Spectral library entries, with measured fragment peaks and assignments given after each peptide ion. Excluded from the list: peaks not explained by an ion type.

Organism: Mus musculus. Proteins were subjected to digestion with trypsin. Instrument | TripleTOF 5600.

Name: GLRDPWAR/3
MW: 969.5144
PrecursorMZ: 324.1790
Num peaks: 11
159.088 23 Imm-W
175.115 11 y1
246.154 100 y2
272.135 28 internal RD
327.207 11 b3
432.230 57 y3
442.234 88 b4
529.287 60 y4
539.289 27 b5
555.263 8 internal RDPW
800.421 34 y6
Est. probability: 99%

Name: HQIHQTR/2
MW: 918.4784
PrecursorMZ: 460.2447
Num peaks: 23
110.069 27 Imm-H
248.112 5 b2-H2O
249.096 18 b2-NH3
266.126 26 b2
361.199 10 b3-H2O
362.183 5 b3-NH3
379.208 12 b3
382.715 6 y6-H2O^2+
383.206 12 y6-NH3^2+
386.208 4 y3-H2O
391.722 8 y6^2+
404.230 10 y3
451.240 6 p-H2O^2+
488.270 6 a4
516.266 4 b4
524.252 5 y4-NH3
541.282 48 y4
626.307 2 b5-H2O
637.343 3 y5-NH3
654.364 100 y5
745.377 2 b6
765.404 7 y6-NH3
782.427 62 y6
Est. probability: 99%